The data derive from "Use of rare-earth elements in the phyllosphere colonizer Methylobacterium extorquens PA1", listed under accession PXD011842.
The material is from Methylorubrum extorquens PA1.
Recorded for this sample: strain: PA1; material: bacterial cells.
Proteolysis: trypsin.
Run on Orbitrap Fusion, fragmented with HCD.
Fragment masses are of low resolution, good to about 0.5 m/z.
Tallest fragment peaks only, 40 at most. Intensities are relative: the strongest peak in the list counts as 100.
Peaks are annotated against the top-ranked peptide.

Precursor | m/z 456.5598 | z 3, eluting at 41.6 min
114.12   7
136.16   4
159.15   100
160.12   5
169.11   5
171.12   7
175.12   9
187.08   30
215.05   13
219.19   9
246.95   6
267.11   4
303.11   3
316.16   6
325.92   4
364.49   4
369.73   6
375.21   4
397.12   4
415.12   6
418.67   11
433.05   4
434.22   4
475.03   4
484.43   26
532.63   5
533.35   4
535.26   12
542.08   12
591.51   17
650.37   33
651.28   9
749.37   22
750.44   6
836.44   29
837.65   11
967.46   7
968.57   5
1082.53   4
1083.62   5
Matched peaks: 175.12 [y1], 303.11 [y2], 535.26 [y4], 650.37 [y5], 749.37 [y6], 375.21 [y6^2+], 836.44 [y7], 418.67 [y7^2+], 967.46 [y8], 484.43 [y8^2+], 1082.53 [y9], 542.08 [y9^2+], 591.51 [y10^2+], 187.08 [b2], 169.11 [b2-H2O], 159.15 [a2], 651.28 [y5 M+1], 750.44 [y6 M+1], 968.57 [y8 M+1]
Rank 1: SVVDMSVDTMKR - 0.99
Modified residues: none; Explained intensity: 74%; Backbone bonds with an ion: 9 of 11; Protein's organism: Methylorubrum extorquens; Precursor neutral mass: 1366.658 Da